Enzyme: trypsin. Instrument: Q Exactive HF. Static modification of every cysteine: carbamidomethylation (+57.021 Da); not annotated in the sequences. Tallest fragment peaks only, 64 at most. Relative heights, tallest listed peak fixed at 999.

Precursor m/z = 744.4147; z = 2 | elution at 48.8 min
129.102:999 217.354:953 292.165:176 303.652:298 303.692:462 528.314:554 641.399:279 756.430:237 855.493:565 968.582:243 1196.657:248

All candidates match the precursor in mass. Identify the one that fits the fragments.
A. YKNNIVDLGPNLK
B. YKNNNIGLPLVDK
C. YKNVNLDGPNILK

A
For the b and y ions, the match counts are 7 for A, 3 for B and 4 for C.

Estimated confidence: 99%
Fragment matches: {"528.314": "y5", "641.399": "y6", "756.430": "y7", "855.493": "y8", "968.582": "y9", "1196.657": "y11", "292.165": "b2", "129.102": "y1-H2O"}